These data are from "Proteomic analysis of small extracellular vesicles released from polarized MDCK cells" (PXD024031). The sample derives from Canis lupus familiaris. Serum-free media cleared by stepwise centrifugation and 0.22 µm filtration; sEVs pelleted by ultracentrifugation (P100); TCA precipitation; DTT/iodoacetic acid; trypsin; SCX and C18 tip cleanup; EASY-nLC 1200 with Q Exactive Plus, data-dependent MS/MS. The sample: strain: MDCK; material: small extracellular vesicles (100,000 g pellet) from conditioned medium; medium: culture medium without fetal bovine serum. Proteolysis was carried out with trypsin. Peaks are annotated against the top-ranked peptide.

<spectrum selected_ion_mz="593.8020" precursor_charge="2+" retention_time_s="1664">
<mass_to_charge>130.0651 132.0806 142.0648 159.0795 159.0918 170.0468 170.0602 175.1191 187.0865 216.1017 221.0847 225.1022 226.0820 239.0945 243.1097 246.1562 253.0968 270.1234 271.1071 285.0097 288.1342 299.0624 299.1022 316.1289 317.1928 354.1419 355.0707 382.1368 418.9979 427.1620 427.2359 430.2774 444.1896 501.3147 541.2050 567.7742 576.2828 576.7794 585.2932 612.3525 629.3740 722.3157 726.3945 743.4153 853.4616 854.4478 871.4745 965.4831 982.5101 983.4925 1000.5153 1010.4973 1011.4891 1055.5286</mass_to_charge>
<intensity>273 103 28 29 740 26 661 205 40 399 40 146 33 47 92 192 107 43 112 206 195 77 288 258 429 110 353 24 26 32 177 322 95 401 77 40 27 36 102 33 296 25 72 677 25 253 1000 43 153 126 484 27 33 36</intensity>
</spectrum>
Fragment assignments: 175.12 [y1+] | 246.16 [y2+] | 317.19 [y3+] | 430.28 [y4+] | 501.31 [y5+] | 629.37 [y6+] | 743.42 [y7+] | 871.47 [y8+] | 1000.52 [y9+] | 316.13 [b2+] | 444.19 [b3+] | 612.35 [y6-NH3+] | 726.39 [y7-NH3+] | 854.45 [y8-NH3+] | 982.51 [y9-H2O+] | 983.49 [y9-NH3+] | 427.16 [b3-NH3+] | 541.21 [b4-NH3+] | 288.13 [a2+] | 585.29 [parent-NH3++] | 243.11 [internal-QN] | 159.09 [imm(W)]
Match: WEQNQALAAR (0.99)
Mods: none | Chemical formula: C51H79N17O16 | Theoretical neutral mass: 1185.5891 Da | Error: +0.3 ppm | Intensity explained: 63% | Bond coverage: 9 of 9 | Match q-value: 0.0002 | Source protein: Laminin subunit alpha-5 (LAMA5, A0A8C0Z4K3) | Protein positions: 2234-2243 | Observed mass: 1185.589 Da | Residues whose order the peaks leave open: none